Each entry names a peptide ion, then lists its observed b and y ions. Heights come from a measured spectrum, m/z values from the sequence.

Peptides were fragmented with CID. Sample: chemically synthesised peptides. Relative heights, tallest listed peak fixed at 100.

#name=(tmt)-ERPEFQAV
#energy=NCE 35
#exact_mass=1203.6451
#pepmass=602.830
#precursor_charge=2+
[189.123,2] = y(2)
[359.213,7] = b(1)
[371.208,22] = b(4)++
[444.742,12] = b(5)++
[464.250,3] = y(4)
[508.772,100] = b(6)++
[515.314,15] = b(2)
[544.290,90] = b(7)++
[593.293,36] = y(5)
[690.346,8] = y(6)
[741.409,8] = b(4)
[846.447,9] = y(7)
[888.478,5] = b(5)
[1016.536,9] = b(6)
[1087.573,3] = b(7)
END

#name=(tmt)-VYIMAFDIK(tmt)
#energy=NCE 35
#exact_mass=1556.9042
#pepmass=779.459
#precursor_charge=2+
[329.239,20] = b(1)
[376.276,18] = y(1)
[489.360,100] = y(2)
[492.302,27] = b(2)
[604.387,15] = y(3)
[605.386,37] = b(3)
[736.427,26] = b(4)
[751.455,22] = y(4)
[807.464,19] = b(5)
[822.492,20] = y(5)
[953.533,30] = y(6)
[954.532,24] = b(6)
[1066.617,14] = y(7)
[1069.559,74] = b(7)
[1182.643,10] = b(8)
[1229.680,30] = y(8)
END

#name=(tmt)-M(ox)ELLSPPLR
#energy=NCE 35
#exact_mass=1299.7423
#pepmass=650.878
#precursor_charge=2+
[482.309,1] = y(4)
[619.332,100] = b(3)
[795.509,1] = y(7)
[819.448,1] = b(5)
END

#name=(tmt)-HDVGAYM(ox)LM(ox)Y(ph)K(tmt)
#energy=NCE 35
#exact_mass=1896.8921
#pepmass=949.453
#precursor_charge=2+
[367.229,19] = b(1)
[376.276,14] = y(1)
[482.256,100] = b(2)
[581.324,48] = b(3)
[619.305,13] = y(2)
[630.784,2] = y(7)++
[638.346,15] = b(4)
[708.829,2] = y(9)++
[709.383,29] = b(5)
[766.341,6] = y(3)
[872.446,53] = b(6)
[879.425,24] = y(4)
[1019.482,11] = b(7)
[1026.460,7] = y(5)
[1132.566,8] = b(8)
[1189.524,15] = y(6)
[1260.561,7] = y(7)
[1279.601,7] = b(9)
[1317.582,21] = y(8)
[1416.651,34] = y(9)
[1522.631,4] = b(10)
[1531.677,13] = y(10)
END

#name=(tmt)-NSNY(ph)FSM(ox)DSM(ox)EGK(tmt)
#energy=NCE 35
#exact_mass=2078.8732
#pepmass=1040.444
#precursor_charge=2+
[344.213,10] = b(1)
[376.276,7] = y(1)
[431.245,7] = b(2)
[433.297,39] = y(2)
[545.288,9] = b(3)
[562.340,8] = y(3)
[646.789,1] = y(9)++
[709.375,5] = y(4)
[788.318,16] = b(4)
[796.407,100] = y(5)
[911.434,14] = y(6)
[935.386,19] = b(5)
[1022.418,62] = b(6)
[1058.470,4] = y(7)
[1145.502,10] = y(8)
[1169.454,5] = b(7)
[1284.481,77] = b(8)
[1292.570,8] = y(9)
[1371.513,2] = b(9)
[1518.548,2] = b(10)
[1535.600,2] = y(10)
[1647.591,13] = b(11)
[1649.643,9] = y(11)
[1704.612,2] = b(12)
[1736.675,5] = y(12)
END

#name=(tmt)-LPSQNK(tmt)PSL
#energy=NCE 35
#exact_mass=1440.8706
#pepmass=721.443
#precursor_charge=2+
[316.187,5] = y(3)
[343.254,37] = b(1)
[527.339,2] = b(3)
[550.319,24] = y(8)++
[563.853,31] = b(6)++
[612.379,2] = b(7)++
[655.398,11] = b(4)
[673.445,6] = y(4)
[769.441,4] = b(5)
[787.488,6] = y(5)
[915.546,3] = y(6)
[1002.578,3] = y(7)
[1099.631,100] = y(8)
[1126.698,3] = b(6)
END

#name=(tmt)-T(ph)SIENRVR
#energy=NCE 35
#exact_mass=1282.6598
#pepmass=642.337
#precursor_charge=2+
[272.669,2] = y(4)++
[274.187,13] = y(2)
[411.184,52] = b(1)
[430.288,15] = y(3)
[437.249,6] = y(7)++
[498.216,9] = b(2)
[505.747,33] = b(6)++
[544.331,99] = y(4)
[555.281,14] = b(7)++
[611.300,23] = b(3)
[673.374,19] = y(5)
[740.343,85] = b(4)
[786.458,21] = y(6)
[854.386,15] = b(5)
[873.490,100] = y(7)
[1010.487,31] = b(6)
[1109.555,27] = b(7)
END

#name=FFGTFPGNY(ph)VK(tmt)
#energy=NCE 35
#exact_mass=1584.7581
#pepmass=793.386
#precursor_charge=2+
[295.144,2] = b(2)
[352.166,1] = b(3)
[376.276,40] = y(1)
[453.213,3] = b(4)
[475.344,6] = y(2)
[493.749,35] = y(6)++
[567.283,16] = y(7)++
[600.282,11] = b(5)
[617.807,2] = y(8)++
[646.318,6] = y(9)++
[718.374,6] = y(3)
[719.852,4] = y(10)++
[754.356,35] = b(7)
[832.417,3] = y(4)
[868.399,1] = b(8)
[889.438,7] = y(5)
[986.491,100] = y(6)
[1111.428,2] = b(9)
[1133.559,4] = y(7)
[1210.497,32] = b(10)
END